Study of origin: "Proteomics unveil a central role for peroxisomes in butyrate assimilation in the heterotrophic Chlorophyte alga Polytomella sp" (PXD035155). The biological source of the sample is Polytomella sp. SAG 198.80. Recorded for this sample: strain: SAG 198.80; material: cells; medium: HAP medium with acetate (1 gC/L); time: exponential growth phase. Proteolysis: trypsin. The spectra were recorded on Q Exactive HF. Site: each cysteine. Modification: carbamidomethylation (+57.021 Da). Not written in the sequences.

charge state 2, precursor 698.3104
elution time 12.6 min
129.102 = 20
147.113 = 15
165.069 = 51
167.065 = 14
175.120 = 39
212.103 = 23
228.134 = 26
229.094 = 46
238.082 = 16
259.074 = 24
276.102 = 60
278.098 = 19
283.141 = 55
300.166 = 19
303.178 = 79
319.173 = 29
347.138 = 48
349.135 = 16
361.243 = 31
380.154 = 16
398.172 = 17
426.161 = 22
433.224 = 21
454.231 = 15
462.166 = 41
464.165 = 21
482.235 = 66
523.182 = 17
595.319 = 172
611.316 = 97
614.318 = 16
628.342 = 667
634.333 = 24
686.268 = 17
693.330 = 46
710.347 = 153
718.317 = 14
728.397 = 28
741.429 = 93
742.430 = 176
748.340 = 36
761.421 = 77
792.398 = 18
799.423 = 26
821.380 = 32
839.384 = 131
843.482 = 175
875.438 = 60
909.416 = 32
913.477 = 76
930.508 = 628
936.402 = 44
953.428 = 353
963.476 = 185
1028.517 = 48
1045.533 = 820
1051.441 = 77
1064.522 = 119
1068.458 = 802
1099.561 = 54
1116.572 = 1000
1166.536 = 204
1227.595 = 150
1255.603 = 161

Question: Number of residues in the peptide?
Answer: Peptide length = 13 residues.

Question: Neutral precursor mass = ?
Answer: 1394.606 Da, from (m/z − 1.00728) × 2.

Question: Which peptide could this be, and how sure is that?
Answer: GGNVDNEDLYSGR, confident, 99%

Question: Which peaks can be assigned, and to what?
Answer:
  175.120 y1
  229.094 b3
  319.173 y3
  426.161 b5-17
  482.235 y4
  595.319 y5
  686.268 b7
  693.330 y6-17
  710.347 y6
  821.380 y7-18
  839.384 y7
  936.402 y8-17
  953.428 y8
  1051.441 y9-17
  1068.458 y9

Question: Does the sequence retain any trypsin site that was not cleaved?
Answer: It has none.

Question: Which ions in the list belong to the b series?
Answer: b3 and b7.